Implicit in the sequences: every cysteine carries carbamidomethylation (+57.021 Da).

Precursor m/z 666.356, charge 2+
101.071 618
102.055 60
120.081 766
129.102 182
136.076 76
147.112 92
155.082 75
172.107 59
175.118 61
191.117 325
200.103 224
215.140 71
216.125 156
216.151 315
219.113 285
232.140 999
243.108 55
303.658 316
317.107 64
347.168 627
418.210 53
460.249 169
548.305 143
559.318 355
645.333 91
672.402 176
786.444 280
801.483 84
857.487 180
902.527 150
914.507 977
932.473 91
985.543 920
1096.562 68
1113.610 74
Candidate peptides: {"FAQAGANIVLN(deam)GR": 0.98}
Calculated monoisotopic mass: 1330.6993 Da
Share of listed intensity explained: 79%
Bond coverage: 11 of 12
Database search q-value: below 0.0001
From protein: 3-oxoacyl-[acyl-carrier-protein] reductase (fabG, A0AAX1K2C8)
Species: Streptococcus mutans
Order not shown by the fragments: F1-A2
Marked peaks:
immonium Q	101.071
immonium F	120.081
int(AQ-CO)	172.107
y(1)	175.118
a(2)	191.117
int(AQ)	200.103
b(2)	219.113
y(2)	232.140
int(GAN)	243.108
b(3)	347.168
b(4)	418.210
y(4)	460.249
y(5)	559.318
y(6)	672.402
y(7)	786.444
y(8)	857.487
y(9)	914.507
b(10)	985.543
y(11)-NH3	1096.562
y(11)	1113.610

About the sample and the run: Origin (species): Streptococcus mutans serotype C. Experimental condition: material: cytoplasmic membrane; medium: Terleckyj defined medium; genotype: wild type. Digested with trypsin. Instrument: Q Exactive HF.